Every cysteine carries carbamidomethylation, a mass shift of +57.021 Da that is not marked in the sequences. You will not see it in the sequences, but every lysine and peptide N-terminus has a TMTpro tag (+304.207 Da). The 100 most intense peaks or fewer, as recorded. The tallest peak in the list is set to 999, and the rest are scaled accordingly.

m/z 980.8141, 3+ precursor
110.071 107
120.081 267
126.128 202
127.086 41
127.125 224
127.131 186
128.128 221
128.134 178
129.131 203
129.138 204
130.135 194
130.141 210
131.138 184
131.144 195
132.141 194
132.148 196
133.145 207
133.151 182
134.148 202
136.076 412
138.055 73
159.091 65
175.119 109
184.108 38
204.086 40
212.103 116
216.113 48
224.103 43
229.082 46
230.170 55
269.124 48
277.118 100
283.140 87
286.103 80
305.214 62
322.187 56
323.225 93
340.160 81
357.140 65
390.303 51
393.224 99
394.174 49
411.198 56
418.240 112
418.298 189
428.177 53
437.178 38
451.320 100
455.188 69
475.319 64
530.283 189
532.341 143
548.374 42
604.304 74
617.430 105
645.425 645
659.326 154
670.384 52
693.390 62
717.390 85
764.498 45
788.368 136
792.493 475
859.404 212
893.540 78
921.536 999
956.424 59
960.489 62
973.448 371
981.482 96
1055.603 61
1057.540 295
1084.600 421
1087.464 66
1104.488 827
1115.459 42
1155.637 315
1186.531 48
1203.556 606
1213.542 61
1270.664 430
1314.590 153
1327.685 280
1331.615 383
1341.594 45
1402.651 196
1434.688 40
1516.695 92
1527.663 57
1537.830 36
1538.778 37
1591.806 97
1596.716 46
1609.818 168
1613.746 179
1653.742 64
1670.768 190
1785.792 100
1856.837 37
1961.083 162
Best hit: IGGIFEYADGPNAQVMNAEEHAFR
Confidence in the match: high
Chemical formula: C124[13C]7H195N33[15N]2O40S | Precursor mass error: +0.3 ppm | Explained intensity: 85% | Backbone bonds with an ion: 23 of 23 | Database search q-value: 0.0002 | From protein: Glutamate receptor ionotropic, kainate 3 (Grik3, P42264) | Position in protein: 38-61 | Observed mass: 2939.420 Da
Peak assignments:
- y1, 175.119
- y2, 322.187
- y3, 393.224
- y4, 530.283
- y5, 659.326
- y6, 788.368
- y7, 859.404
- y8, 973.448
- y9, 1104.488
- y10, 1203.556
- y11, 1331.615
- y12, 1402.651
- y13, 1516.695
- y14, 1613.746
- y15, 1670.768
- y16, 1785.792
- y17, 1856.837
- b1, 418.298
- b2, 475.319
- b3, 532.341
- b4, 645.425
- b5, 792.493
- b6, 921.536
- b7, 1084.600
- b8, 1155.637
- b9, 1270.664
- b10, 1327.685
- b12, 1538.778
- b13, 1609.818
- y8-NH3, 956.424
- y9-NH3, 1087.464
- y10-NH3, 1186.531
- y11-NH3, 1314.590
- y14-NH3, 1596.716
- y15-NH3, 1653.742
- b13-H2O, 1591.806
- a1, 390.303
- a4, 617.430
- a5, 764.498
- a6, 893.540
- internal PN-CO, 184.108
- internal PN, 212.103
- internal GPN, 269.124
- internal FE, 277.118
- internal PNA, 283.140
- internal GPNA, 340.160
- internal PNAQ, 411.198
- immonium H, 110.071
- immonium F, 120.081
- immonium Y, 136.076
- tag ion, 305.214
- reporter, 126.128
- reporter, 127.125
- reporter, 127.131
- reporter, 128.128
- reporter, 128.134
- reporter, 129.131
- reporter, 129.138
- reporter, 130.135
- reporter, 130.141
- reporter, 131.138
- reporter, 131.144
- reporter, 132.141
- reporter, 132.148
- reporter, 133.145
- reporter, 133.151
- reporter, 134.148

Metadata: Biological source: Rattus norvegicus. Sample details: material: hippocampus; time: young adult (8 weeks old at start); tmt mix: ethanol gavage and water gavage rats; fraction: 24. The proteins underwent trypsin digestion. The mass spectrometer used for acquisition was Q Exactive HF.